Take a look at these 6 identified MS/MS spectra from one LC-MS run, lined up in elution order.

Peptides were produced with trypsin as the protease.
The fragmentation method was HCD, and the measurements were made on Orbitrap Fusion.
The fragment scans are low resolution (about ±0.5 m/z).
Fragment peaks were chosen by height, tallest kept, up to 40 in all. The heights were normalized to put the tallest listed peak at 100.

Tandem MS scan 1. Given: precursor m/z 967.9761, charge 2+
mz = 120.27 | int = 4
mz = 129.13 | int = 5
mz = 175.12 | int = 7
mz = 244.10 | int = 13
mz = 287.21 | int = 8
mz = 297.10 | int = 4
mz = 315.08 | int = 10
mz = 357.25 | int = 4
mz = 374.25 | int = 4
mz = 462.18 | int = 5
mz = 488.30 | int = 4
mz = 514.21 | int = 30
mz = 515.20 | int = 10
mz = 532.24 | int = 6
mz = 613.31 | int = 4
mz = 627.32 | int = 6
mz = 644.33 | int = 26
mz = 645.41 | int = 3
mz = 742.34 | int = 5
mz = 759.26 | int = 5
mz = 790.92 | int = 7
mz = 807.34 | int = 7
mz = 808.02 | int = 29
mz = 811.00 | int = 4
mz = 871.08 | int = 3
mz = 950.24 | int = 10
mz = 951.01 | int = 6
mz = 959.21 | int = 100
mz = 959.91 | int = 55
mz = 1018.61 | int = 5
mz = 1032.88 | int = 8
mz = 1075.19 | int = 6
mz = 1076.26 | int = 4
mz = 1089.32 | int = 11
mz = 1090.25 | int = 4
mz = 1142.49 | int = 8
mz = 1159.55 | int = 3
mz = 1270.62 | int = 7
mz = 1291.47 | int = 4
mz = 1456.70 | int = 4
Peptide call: QWFSVQGITEDNRQAR 90%
Theoretical neutral mass: 1933.9395 Da
Fragment ions: Imm-F 120.27, y1 175.12, a2 287.21, b2-H2O 297.10, b2 315.08, y3-NH3 357.25, y3 374.25, b3 462.18, b4-NH3 532.24, y5-NH3 627.32, y5 644.33, y5 isotope 645.41, y6-NH3 742.34, y14++ 811.00, prec-H2O++ 959.21, prec-NH3++ 959.91, y10-NH3 1142.49, y11-NH3 1270.62, b11 1291.47, y13-NH3 1456.70

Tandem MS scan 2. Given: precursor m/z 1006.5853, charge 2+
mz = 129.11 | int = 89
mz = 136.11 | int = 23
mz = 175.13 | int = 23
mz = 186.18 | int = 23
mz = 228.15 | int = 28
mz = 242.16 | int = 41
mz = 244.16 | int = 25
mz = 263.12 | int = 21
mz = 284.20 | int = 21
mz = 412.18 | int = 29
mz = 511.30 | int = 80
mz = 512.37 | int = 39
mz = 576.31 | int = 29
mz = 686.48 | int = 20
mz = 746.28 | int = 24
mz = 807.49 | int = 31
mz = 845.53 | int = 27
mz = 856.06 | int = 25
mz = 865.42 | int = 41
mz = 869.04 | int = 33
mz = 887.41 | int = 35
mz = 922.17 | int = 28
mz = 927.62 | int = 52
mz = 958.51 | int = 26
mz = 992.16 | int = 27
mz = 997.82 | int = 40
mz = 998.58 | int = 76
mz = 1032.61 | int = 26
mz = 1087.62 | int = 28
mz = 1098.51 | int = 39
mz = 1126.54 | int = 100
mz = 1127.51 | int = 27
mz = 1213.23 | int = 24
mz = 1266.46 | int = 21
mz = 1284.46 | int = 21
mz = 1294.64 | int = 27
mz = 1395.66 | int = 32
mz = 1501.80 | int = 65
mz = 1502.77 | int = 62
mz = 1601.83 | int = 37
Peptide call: GIIKVGEEVEIVGIKETAK 90%
Theoretical neutral mass: 2011.1565 Da
Fragment ions: y1-H2O 129.11, b3 284.20, b4 412.18, b5 511.30, y5 576.31, y7 746.28, y8 845.53, y16-H2O++ 856.06, y16++ 865.42, y9 958.51, prec-H2O++ 997.82, y10 1087.62, y14 1501.80, y14 isotope 1502.77

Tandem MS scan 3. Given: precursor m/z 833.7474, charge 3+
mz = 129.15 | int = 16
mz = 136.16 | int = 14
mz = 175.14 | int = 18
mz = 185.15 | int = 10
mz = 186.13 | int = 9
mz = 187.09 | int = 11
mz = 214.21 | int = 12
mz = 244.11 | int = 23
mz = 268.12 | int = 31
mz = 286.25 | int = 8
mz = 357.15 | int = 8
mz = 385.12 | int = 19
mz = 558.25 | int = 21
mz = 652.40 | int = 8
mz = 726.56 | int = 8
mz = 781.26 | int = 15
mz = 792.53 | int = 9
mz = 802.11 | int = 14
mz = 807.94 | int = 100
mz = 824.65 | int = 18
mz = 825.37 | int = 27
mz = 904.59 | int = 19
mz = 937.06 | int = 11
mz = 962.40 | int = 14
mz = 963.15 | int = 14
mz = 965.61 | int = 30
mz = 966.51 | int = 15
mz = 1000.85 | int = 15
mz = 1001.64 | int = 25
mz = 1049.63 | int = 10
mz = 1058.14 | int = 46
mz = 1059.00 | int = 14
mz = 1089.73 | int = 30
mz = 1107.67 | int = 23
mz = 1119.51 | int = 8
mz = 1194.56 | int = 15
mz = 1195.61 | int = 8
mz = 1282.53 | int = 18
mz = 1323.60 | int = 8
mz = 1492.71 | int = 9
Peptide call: ATIVNAGSSDFLEGEQVEYSRVK 90%
Theoretical neutral mass: 2498.2289 Da
Fragment ions: Imm-Y 136.16, b3-H2O 268.12, b3 286.25, a4 357.15, b4 385.12, y5 652.40, y6 781.26, y13++ 792.53, y16++ 937.06, y17++ 965.61, y18++ 1000.85, b20++ 1049.63, y19++ 1058.14, y20++ 1107.67, y9-H2O 1119.51, y10 1194.56, y10 isotope 1195.61, y11 1323.60

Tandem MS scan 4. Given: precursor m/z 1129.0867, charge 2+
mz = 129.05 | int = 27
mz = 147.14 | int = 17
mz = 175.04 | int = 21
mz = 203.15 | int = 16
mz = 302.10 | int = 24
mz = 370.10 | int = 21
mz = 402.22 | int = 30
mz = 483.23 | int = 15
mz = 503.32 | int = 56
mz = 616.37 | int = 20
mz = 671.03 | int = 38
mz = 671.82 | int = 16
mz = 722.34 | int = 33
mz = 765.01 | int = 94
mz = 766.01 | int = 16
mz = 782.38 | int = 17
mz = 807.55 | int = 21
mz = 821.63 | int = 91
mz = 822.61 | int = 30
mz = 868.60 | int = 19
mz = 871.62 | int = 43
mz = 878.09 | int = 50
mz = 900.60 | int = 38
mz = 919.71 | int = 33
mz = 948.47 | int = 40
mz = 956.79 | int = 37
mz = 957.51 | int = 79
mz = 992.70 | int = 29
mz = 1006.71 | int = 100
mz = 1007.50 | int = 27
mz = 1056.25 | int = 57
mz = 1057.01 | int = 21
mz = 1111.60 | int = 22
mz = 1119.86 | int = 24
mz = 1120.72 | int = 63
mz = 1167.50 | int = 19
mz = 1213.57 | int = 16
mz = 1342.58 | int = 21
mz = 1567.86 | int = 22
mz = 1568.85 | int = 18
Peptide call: AMVVDQFREHEGEIITGVVK 99%
Theoretical neutral mass: 2256.1573 Da
Fragment ions: y1-H2O 129.05, y1 147.14, a2 175.04, b2 203.15, b3 302.10, y4 402.22, y5 503.32, y6 616.37, b13++ 765.01, y14++ 807.55, b14++ 821.63, y15++ 871.62, b15++ 878.09, b17++ 956.79, b18++ 1006.71, b19++ 1056.25, prec-H2O++ 1119.86, b10 1213.57, b11 1342.58

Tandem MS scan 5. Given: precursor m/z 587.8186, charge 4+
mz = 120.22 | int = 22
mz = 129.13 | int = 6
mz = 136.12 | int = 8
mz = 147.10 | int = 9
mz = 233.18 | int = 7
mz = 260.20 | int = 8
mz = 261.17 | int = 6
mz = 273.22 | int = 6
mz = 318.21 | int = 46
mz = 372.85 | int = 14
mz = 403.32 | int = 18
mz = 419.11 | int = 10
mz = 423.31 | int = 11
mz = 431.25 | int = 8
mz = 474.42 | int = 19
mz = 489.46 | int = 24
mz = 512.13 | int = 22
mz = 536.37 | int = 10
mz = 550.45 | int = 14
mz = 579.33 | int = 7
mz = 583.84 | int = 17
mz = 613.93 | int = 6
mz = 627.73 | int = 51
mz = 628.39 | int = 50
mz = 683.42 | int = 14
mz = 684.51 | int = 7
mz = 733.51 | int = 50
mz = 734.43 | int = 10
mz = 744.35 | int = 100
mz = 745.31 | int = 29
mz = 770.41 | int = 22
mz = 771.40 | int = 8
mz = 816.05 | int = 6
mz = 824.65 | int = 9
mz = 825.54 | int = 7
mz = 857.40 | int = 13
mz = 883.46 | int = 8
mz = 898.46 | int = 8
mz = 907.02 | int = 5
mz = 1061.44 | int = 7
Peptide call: HYRDLLREGNPNLSFIYLK 90%
Theoretical neutral mass: 2347.2437 Da
Fragment ions: Imm-F 120.22, y1-H2O 129.13, Imm-Y 136.12, y1 147.10, y2 260.20, a2 273.22, b10+++ 419.11, y3 423.31, b12+++ 489.46, y4 536.37, b10++ 627.73, y5 683.42, y5 isotope 684.51, b12++ 733.51, y6 770.41, y6 isotope 771.40, b14-H2O++ 824.65, y7 883.46, b15++ 907.02

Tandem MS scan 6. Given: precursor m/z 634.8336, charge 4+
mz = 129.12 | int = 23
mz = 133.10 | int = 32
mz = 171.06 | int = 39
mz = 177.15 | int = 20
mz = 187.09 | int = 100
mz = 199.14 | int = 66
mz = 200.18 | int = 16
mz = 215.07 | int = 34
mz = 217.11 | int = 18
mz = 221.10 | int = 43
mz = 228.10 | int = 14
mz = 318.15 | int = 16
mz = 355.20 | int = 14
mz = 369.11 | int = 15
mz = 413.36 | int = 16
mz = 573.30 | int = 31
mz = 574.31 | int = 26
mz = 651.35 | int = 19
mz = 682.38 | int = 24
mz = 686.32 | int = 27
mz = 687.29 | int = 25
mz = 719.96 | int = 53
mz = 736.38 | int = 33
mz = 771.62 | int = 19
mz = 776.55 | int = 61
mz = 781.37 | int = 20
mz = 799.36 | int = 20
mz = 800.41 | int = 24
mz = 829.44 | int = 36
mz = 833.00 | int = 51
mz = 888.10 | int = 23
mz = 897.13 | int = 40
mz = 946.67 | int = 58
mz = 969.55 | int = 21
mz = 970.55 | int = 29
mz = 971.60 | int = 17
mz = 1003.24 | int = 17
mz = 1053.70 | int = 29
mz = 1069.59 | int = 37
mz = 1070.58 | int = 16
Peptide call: TLSETIVQLIEDAENKEKYANK 90%
Theoretical neutral mass: 2535.3068 Da
Fragment ions: y1-H2O 129.12, a2 187.09, b2 215.07, y12++ 719.96, y13++ 776.55, y14++ 833.00, y15-H2O++ 888.10, y15++ 897.13, y16++ 946.67, y17++ 1003.24, y18++ 1053.70